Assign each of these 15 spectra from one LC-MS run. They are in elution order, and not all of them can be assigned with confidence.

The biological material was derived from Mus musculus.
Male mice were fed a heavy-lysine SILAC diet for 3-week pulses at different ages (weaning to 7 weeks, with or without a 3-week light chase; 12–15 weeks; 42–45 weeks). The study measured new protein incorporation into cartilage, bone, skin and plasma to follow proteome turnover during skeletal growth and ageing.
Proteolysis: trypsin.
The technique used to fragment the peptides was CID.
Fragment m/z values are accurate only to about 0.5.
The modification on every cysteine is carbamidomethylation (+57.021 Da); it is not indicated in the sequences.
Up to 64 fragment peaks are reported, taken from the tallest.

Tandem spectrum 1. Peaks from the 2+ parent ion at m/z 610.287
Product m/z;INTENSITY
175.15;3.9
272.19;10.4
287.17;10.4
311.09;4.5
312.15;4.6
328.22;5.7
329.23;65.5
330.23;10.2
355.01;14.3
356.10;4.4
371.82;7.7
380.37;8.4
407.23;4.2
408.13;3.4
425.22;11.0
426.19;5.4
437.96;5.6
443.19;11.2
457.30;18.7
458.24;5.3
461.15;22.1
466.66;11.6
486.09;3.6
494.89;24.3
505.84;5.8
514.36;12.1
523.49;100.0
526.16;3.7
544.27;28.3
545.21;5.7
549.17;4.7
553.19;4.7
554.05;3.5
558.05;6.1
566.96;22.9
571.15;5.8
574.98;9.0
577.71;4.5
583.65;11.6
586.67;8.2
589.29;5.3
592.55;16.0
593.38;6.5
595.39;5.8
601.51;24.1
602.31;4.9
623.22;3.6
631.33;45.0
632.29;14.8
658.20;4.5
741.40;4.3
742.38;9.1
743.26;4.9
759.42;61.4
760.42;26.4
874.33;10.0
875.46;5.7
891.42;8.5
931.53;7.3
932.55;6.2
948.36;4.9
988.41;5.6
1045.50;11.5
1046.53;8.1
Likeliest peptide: SSGGGDQSSKGPR (secure, 99%)
Chemical formula: C46H78N18O21
Order not shown by the fragments: S2-G3, G5-D6, P12-R13
What each peak is: y2 272.19 | y3 329.23 | y4 457.30 | y5 544.27 | y6 631.33 | y7 759.42 | y7(2+) 380.37 | y9 931.53 | y10 988.41 | y10(2+) 494.89 | y12(2+) 566.96 | b6 461.15 | b7 589.29 | b10 891.42 | b11 948.36 | y3-18 311.09 | y3-17 312.15 | y7-18 741.40 | y7-17 742.38 | b5-18 328.22 | b6-18 443.19 | b7-18 571.15 | b8-18 658.20 | y11-18(2+) or b12-18(2+) 514.36 | y11(2+) or b12(2+) 523.49 | b10-17 or y8 874.33 | y11 or b12 1045.50 | parent-18(2+) 601.51 | y4 M+1 458.24 | y5 M+1 545.21 | y6 M+1 632.29 | y7-17 M+1 743.26 | y7 M+1 760.42

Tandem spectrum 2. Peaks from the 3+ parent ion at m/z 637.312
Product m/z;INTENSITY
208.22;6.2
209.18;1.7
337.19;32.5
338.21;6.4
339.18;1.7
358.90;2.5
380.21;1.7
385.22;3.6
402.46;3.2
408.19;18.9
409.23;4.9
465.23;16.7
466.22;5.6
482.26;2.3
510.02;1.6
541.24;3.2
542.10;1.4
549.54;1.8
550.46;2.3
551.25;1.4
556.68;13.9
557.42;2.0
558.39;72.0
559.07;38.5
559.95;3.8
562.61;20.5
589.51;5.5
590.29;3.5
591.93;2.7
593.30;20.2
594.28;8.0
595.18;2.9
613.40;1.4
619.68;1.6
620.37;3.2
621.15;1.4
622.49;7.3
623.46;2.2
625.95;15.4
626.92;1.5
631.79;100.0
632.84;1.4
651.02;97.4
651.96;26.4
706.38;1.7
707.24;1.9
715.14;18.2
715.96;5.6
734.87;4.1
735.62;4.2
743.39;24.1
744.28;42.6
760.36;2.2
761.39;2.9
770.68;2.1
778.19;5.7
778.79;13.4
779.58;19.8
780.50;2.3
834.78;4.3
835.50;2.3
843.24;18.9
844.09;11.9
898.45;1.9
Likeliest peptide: QPQAGQGQPSQSGSGRSPR (secure, 99%)
Chemical formula: C75H124N30O29
Order not shown by the fragments: Q1-P2, P9-R19
What each peak is: y11(2+) 558.39 | y12(2+) 622.49 | y13(2+) 651.02 | y14(2+) 715.14 | y15(2+) 743.39 | y16(2+) 778.79 | y17(2+) 843.24 | y17(3+) 562.61 | b5 482.26 | b3-17 337.19 | b4-17 408.19 | b5-17 465.23 | b6-17 593.30 | b4-17 M+1 409.23 | b6-17 M+1 594.28

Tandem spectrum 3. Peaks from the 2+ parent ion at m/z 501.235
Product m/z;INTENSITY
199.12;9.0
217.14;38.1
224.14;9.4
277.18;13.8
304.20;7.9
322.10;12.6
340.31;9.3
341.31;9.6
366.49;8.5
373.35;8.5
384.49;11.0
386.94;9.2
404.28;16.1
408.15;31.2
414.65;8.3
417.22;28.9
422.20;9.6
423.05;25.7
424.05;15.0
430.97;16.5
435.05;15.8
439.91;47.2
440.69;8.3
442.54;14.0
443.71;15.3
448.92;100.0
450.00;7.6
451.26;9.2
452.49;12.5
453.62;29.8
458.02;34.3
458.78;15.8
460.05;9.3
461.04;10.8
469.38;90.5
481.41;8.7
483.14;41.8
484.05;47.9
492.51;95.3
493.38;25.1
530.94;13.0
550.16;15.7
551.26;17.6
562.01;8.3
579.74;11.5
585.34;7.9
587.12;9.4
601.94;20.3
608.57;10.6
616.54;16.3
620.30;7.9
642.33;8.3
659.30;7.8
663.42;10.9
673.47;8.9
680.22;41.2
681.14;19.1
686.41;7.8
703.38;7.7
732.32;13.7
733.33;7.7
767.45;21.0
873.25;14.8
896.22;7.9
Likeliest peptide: KKM(+15.99)FESES (secure, 98%)
Chemical formula: C42H68N10O16S
Order not shown by the fragments: K2-M3
What each peak is: y3 322.10 | y4 451.26 | y7 873.25 | b3 404.28 | b4 551.26 | b5 680.22 | b6 767.45 | b7 896.22 | b7(2+) 448.92 | y3-18 304.20 | b5-17 663.42 | parent-18(2+) 492.51 | b5 M+1 681.14

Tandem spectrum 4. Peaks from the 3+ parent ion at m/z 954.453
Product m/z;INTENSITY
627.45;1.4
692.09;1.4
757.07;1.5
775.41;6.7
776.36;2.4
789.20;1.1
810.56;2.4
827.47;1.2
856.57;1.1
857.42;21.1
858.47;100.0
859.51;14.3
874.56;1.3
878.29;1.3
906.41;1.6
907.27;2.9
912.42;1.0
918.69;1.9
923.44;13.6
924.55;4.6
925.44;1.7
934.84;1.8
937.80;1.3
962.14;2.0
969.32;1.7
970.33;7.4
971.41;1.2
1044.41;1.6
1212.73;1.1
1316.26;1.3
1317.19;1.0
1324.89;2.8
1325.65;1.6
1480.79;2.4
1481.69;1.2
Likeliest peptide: GRPQGPSQDSSRQPQASQGHPSQSGSGR (probable, 90%)
Chemical formula: C112H181N45O44
Order not shown by the fragments: G1-R2, P3-D9, S10-Q13, P14-H20, P21-R28
What each peak is: y8 775.41 | y15 1480.79 | y19(2+) 970.33 | y26(2+) 1324.89 | b9 923.44 | y8 M+1 776.36 | b9 M+1 924.55 | y15 M+1 1481.69

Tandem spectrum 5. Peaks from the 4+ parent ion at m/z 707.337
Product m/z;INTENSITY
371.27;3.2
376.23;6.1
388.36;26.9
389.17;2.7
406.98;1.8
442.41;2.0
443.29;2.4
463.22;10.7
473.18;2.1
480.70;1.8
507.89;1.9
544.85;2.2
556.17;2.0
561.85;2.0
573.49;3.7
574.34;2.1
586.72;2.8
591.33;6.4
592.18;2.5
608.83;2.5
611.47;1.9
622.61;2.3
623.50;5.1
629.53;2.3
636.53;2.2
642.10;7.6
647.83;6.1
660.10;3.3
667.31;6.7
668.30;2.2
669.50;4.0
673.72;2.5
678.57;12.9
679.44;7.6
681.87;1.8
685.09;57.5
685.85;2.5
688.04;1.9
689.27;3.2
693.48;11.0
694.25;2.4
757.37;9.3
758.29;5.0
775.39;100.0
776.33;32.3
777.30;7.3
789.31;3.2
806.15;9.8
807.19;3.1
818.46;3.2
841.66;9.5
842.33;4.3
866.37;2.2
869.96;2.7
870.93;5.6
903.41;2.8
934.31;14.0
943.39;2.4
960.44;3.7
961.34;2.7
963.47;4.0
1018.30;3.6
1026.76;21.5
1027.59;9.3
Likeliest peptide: GRPQGTSQDSSRQPQAGQGQPSQSGSGR (secure, 99%)
Chemical formula: C109H180N44O45
Order not shown by the fragments: G1-Q13, P14-Q15, P21-S22, G25-R28
What each peak is: y4 376.23 | y5 463.22 | y6 591.33 | y8 775.39 | y8(2+) 388.36 | y9 903.41 | y10 960.44 | b13(2+) 693.48 | b15(2+) 806.15 | b16(2+) 841.66 | b17(2+) 869.96 | b18(2+) 934.31 | b20(2+) 1026.76 | b20(3+) 685.09 | y8-18 757.37 | b7-17 667.31 | y6 M+1 592.18 | b7-17 M+1 668.30 | y8-18 M+1 758.29 | y8 M+1 776.33 | y10 M+1 961.34

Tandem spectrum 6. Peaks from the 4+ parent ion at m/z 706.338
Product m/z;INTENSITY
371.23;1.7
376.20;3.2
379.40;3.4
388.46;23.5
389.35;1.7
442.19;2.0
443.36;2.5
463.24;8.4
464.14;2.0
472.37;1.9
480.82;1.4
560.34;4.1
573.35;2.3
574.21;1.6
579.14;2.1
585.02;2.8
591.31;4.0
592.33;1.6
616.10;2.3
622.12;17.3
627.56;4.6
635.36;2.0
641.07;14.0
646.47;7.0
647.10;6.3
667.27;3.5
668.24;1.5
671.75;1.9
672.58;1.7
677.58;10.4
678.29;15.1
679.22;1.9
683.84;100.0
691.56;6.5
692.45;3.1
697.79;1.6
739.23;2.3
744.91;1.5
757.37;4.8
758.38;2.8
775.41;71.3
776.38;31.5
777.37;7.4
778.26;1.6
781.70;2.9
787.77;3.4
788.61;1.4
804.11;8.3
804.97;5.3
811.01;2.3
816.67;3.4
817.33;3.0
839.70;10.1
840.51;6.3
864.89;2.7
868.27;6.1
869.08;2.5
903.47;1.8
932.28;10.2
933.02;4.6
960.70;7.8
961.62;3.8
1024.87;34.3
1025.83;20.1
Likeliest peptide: GRPQGPSQDSSRQPQAGQGQPSQSGSGR (secure, 99%)
Chemical formula: C110H180N44O44
Order not shown by the fragments: G1-Q15, G17-Q18, G25-R28
What each peak is: y4 376.20 | y5 463.24 | y6 591.31 | y7 678.29 | y8 775.41 | y8(2+) 388.46 | b15(2+) 804.11 | b16(2+) 839.70 | b18(2+) 932.28 | b19(3+) 641.07 | b20(2+) 1024.87 | y8-18 757.37 | y5 M+1 464.14 | y6 M+1 592.33 | y7 M+1 679.22 | y8 M+1 776.38

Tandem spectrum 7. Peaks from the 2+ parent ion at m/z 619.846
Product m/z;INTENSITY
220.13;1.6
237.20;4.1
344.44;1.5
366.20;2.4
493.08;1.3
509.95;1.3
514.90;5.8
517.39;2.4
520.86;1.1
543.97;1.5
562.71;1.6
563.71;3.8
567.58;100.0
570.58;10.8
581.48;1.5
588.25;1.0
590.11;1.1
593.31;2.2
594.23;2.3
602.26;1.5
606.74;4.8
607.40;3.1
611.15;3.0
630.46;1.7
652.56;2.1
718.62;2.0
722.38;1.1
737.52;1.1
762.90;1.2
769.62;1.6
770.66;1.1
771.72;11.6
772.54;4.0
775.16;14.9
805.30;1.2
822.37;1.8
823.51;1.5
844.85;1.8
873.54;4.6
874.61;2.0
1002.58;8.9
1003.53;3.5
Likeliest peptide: VHENEITKLR (probable, 90%)
Chemical formula: C53H91N17O17
Order not shown by the fragments: N4-I6, T7-R10
What each peak is: y4 517.39 | y7 873.54 | y8 1002.58 | y9(2+) 570.58 | b2 237.20 | b3 366.20 | b6 722.38 | y7 M+1 874.61 | y8 M+1 1003.53

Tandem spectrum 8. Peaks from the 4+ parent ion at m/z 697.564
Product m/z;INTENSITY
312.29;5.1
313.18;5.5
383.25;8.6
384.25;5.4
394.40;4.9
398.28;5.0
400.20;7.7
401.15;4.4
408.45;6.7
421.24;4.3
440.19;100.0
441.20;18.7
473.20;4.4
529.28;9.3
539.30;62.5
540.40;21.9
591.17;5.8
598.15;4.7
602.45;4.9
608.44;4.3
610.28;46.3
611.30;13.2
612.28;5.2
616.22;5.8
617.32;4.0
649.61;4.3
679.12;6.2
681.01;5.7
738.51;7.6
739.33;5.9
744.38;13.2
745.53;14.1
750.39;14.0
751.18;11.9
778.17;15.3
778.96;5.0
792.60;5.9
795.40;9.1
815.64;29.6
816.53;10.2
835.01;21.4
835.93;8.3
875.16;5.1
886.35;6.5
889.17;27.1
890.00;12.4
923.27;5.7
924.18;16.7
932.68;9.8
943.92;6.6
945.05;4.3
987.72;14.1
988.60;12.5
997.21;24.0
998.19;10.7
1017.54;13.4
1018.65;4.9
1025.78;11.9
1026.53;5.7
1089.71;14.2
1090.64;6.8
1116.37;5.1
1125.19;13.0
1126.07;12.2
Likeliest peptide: RGVSESQASDSEGHSDFSEGQAVGAHR (secure, 99%)
Chemical formula: C111H171N39O46
Order not shown by the fragments: R1-V3, A8-D10, S11-E12, G13-H14, S15-F17, H26-R27
What each peak is: y2 312.29 | y3 383.25 | y4 440.19 | y5 539.30 | y6 610.28 | y7 738.51 | y8 795.40 | y8(2+) 398.28 | y13(2+) 681.01 | y15(2+) 778.17 | b3 313.18 | b4 400.20 | b5 529.28 | b6 616.22 | b7 744.38 | b10 1017.54 | b17(2+) 889.17 | b18(2+) 932.68 | b19(2+) 997.21 | b20(2+) 1025.78 | b21(2+) 1089.71 | b22(2+) 1125.19 | b22(3+) 750.39 | b16(2+) or b8 815.64 | y4 M+1 441.20 | y5 M+1 540.40 | y6 M+1 611.30 | b10 M+1 1018.65

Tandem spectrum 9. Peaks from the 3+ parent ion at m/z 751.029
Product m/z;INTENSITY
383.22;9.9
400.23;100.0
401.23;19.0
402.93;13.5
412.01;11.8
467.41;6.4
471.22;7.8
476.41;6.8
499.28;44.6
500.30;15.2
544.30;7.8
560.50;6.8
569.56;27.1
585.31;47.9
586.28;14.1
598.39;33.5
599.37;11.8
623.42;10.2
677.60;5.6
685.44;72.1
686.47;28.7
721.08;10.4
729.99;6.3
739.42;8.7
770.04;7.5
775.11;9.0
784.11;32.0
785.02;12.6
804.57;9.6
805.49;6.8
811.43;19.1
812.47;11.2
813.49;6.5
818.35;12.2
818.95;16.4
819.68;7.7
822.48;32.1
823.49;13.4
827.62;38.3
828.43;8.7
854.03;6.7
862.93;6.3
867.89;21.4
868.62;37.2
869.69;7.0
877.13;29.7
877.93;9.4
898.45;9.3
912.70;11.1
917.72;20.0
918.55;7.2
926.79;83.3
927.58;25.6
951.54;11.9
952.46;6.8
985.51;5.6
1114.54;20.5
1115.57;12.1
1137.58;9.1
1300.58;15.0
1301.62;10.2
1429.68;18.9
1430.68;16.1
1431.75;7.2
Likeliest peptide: RSQVNPESSEGEEHSVVPQR (secure, 99%)
Chemical formula: C91H147N31O36
Order not shown by the fragments: R1-V4, P6-E7, G11-E12, P18-R20
What each peak is: y3 400.23 | y4 499.28 | y5 598.39 | y6 685.44 | y7 822.48 | y7(2+) 412.01 | y8 951.54 | y8(2+) 476.41 | y10 1137.58 | y10(2+) 569.56 | y12(2+) 677.60 | y13(2+) 721.08 | b4 471.22 | b5 585.31 | b7 811.43 | b8 898.45 | b9 985.51 | b10 1114.54 | b12 1300.58 | b13 1429.68 | b14(2+) 784.11 | b15(2+) 827.62 | b16(2+) 877.13 | b17(2+) 926.79 | y3-17 383.22 | y10-18(2+) 560.50 | b15-18(2+) 818.35 | b16-18(2+) 867.89 | y3 M+1 401.23 | y4 M+1 500.30 | y5 M+1 599.37 | y6 M+1 686.47 | b7 M+1 812.47 | y7 M+1 823.49 | y8 M+1 952.46 | b10 M+1 1115.57 | b12 M+1 1301.62 | b13 M+1 1430.68

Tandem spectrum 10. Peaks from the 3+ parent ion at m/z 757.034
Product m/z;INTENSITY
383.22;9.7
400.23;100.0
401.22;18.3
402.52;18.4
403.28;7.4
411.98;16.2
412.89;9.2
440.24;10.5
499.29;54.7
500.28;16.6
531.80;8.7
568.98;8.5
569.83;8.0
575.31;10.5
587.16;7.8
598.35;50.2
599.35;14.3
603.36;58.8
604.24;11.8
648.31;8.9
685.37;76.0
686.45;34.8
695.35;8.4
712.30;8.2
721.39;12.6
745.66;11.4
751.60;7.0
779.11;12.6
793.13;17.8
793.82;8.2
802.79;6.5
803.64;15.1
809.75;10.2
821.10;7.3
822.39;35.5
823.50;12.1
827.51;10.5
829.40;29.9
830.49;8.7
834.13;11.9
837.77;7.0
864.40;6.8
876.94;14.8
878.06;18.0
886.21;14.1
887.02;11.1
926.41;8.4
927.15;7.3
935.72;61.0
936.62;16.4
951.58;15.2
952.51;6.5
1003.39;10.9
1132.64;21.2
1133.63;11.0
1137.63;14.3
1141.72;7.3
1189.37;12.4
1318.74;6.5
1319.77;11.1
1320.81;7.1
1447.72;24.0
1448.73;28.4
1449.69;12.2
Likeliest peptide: RSPVYPESSEGEEHSVVPQR (secure, 99%)
Chemical formula: C96H149N29O35
Order not shown by the fragments: R1-V4, P6-E7, G11-E12, P18-R20
What each peak is: y3 400.23 | y4 499.29 | y5 598.35 | y6 685.37 | y7 822.39 | y7(2+) 411.98 | y8 951.58 | y10 1137.63 | y15(2+) 834.13 | b4 440.24 | b5 603.36 | b7 829.40 | b9 1003.39 | b10 1132.64 | b12 1318.74 | b13 1447.72 | b14(2+) 793.13 | b16(2+) 886.21 | b17(2+) 935.72 | y3-17 383.22 | b15-18(2+) 827.51 | b16-18(2+) 876.94 | b17-18(2+) 926.41 | a5 575.31 | y3 M+1 401.22 | y4 M+1 500.28 | y5 M+1 599.35 | b5 M+1 604.24 | y6 M+1 686.45 | y7 M+1 823.50 | b7 M+1 830.49 | y8 M+1 952.51 | b10 M+1 1133.63

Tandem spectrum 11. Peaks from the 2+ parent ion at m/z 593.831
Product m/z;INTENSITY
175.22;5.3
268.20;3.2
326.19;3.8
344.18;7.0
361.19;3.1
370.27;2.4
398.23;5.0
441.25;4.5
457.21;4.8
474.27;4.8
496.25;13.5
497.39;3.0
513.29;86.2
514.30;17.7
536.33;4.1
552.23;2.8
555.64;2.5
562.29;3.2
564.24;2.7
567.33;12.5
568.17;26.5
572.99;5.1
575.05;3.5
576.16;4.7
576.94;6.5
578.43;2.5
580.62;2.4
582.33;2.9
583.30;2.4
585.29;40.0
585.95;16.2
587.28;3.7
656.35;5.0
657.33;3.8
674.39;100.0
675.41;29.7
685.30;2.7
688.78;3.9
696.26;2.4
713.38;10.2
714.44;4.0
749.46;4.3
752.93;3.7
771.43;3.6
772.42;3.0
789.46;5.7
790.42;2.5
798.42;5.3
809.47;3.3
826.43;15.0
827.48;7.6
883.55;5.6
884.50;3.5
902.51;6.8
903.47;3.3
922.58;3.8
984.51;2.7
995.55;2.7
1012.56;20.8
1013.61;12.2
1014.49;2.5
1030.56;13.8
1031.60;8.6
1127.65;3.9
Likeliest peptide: RQLDSIIGER (secure, 99%)
Chemical formula: C49H87N17O17
Order not shown by the fragments: none
What each peak is: y1 175.22 | y3 361.19 | y4 474.27 | y5 587.28 | y6 674.39 | y7 789.46 | y8 902.51 | y9 1030.56 | b3 398.23 | b4 513.29 | b6 713.38 | b7 826.43 | b8 883.55 | b9 1012.56 | y3-17 344.18 | y4-17 457.21 | y6-18 656.35 | y7-18 771.43 | b2-17 268.20 | b4-17 496.25 | b5-18 582.33 | b7-17 809.47 | b9-17 995.55 | a3 370.27 | parent-18(2+) 585.29 | b4-17 M+1 497.39 | b4 M+1 514.30 | y6 M+1 675.41 | b6 M+1 714.44 | y7 M+1 790.42 | b7 M+1 827.48 | y8 M+1 903.47 | b9 M+1 1013.61 | y9 M+1 1031.60

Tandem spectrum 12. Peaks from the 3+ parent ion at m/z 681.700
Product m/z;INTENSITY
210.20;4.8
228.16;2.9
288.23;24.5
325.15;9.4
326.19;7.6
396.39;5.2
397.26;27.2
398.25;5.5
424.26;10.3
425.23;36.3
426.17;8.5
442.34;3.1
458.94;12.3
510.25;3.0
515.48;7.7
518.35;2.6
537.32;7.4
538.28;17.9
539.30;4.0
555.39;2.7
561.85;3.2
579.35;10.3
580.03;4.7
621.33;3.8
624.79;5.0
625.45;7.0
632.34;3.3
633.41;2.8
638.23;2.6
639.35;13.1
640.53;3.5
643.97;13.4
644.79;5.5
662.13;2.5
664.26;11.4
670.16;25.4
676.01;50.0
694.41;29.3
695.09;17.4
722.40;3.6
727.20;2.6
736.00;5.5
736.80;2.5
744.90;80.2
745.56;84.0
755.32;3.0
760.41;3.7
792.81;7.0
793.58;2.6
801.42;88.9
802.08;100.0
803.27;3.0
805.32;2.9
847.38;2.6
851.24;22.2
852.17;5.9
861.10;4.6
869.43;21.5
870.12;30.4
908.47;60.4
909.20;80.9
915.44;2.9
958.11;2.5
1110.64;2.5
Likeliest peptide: QVDVLTTEQLRQNTEIR (secure, 99%)
Chemical formula: C85H147N27O31
Order not shown by the fragments: T14-E15, I16-R17
What each peak is: y2 288.23 | y4 518.35 | y5 632.34 | y6 760.41 | y7(2+) 458.94 | y8(2+) 515.48 | y9(2+) 579.35 | y10(2+) 643.97 | y11(2+) 694.41 | y12(2+) 744.90 | y13(2+) 801.42 | y14(2+) 851.24 | y15(2+) 908.47 | y16(2+) 958.11 | b2 228.16 | b4 442.34 | b2-18 210.20 | b3-18 325.15 | b4-18 424.26 | b4-17 425.23 | b5-18 537.32 | b5-17 538.28 | b6-17 or y16(3+) 639.35 | b15-18(2+) or b8-17 869.43 | parent-18(3+) 676.01 | b4-17 M+1 426.17 | b5-17 M+1 539.30

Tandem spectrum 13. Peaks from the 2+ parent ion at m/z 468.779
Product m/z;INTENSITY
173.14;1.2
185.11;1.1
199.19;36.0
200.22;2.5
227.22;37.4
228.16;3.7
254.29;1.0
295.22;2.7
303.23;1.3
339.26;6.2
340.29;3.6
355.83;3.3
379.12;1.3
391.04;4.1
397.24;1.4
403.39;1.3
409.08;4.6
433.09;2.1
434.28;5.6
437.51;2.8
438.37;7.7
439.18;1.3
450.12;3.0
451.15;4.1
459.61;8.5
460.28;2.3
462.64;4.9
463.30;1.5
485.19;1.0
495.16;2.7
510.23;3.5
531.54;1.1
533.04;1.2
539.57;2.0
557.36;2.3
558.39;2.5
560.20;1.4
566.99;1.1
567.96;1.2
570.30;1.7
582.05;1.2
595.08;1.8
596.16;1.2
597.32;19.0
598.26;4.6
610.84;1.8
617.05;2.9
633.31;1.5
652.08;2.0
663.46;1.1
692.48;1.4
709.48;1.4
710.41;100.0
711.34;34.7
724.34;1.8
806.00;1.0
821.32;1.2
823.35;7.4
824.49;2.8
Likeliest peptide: no peptide assigned

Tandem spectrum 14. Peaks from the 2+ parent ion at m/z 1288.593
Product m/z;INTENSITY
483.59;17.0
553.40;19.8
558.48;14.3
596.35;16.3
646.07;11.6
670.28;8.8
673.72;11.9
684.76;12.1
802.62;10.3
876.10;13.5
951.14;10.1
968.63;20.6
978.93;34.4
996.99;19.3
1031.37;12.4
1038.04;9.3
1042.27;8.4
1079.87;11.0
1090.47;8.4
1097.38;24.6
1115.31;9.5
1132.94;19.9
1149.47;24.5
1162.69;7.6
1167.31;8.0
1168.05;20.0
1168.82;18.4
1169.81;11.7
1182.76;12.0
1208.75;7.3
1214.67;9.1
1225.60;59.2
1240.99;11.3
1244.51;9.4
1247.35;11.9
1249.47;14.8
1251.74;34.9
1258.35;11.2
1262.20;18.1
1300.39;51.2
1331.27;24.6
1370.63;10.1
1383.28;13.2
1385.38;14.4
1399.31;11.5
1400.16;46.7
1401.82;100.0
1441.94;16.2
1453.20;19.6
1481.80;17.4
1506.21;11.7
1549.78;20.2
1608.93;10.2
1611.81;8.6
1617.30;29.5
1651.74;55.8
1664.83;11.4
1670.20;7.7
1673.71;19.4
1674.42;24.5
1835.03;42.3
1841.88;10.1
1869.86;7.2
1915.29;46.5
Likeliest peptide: no peptide assigned

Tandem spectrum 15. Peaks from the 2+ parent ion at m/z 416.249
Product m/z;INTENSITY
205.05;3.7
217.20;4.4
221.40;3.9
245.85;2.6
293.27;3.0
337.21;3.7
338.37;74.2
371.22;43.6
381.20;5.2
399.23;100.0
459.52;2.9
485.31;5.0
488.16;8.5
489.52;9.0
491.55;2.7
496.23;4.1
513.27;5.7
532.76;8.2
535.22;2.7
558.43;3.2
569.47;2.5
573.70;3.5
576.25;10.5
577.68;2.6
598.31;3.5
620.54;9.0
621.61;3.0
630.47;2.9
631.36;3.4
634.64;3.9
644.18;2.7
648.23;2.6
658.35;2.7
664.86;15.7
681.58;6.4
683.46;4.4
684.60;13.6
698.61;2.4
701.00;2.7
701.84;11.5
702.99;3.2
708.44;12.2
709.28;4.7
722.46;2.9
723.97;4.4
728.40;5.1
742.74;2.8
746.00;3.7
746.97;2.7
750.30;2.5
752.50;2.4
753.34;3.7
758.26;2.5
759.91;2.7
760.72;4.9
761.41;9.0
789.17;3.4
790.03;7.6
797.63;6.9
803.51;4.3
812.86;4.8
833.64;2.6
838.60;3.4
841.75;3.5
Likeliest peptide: not identified